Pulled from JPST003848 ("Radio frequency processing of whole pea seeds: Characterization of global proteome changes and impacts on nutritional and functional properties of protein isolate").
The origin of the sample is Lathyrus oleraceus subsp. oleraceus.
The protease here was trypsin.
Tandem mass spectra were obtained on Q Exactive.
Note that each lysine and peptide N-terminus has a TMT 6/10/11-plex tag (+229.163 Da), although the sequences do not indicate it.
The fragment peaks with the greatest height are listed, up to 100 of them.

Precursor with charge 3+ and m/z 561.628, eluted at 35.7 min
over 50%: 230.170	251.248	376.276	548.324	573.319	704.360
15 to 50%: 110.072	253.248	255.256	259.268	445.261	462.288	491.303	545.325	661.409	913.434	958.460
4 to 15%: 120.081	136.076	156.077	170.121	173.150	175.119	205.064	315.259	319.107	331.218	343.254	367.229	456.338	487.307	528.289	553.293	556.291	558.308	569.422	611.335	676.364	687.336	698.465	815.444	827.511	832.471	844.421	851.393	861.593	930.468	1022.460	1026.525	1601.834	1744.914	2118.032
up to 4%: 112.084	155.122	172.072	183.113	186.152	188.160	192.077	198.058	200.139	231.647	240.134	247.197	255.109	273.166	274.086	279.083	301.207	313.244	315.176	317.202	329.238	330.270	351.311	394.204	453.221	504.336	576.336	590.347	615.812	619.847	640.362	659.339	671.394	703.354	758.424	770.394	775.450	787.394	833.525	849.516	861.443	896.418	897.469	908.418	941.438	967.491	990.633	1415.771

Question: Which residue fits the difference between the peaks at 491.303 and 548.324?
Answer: With a residue mass of 57.021, glycine (G) matches the gap of 57.021.

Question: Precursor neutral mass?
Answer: Take the m/z, subtract 1.00728, multiply what remains by 3, and you get 1681.862 Da.

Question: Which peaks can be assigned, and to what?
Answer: [(172.072, "int GN"), (205.064, "int M[Oxidation]G"), (230.170, "intact tag"), (279.083, "int MM[Oxidation]"), (319.107, "int M[Oxidation]GN"), (331.218, "b1"), (376.276, "y1"), (445.261, "b2"), (491.303, "y2"), (545.325, "a3"), (548.324, "y3"), (556.291, "b3-NH3"), (573.319, "b3"), (661.409, "y4"), (676.364, "a4"), (687.336, "b4-NH3"), (704.360, "b4"), (758.424, "y5-NH3"), (775.450, "y5"), (787.394, "b5-CH4SO"), (815.444, "y6-NH3"), (832.471, "y6"), (844.421, "b6-CH4SO"), (851.393, "b5"), (908.418, "b6"), (958.460, "b7-CH4SO"), (1022.460, "b7")]

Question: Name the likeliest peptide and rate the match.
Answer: TNQMM[Oxidation]GNIGDK (almost certain, 99%)

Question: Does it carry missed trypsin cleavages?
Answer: None present.

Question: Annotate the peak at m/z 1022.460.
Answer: The m/z 1022.460 peak is b7, meaning the first 7 residues (TNQMMGN), charge 1+.

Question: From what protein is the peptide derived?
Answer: Uncharacterized protein (KIW84_077064, A0A9D4W108, Pisum sativum), residues 21 to 31; number of other genes with the same peptide: 1.

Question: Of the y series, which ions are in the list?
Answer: y1, y2, y3, y4, y5 and y6.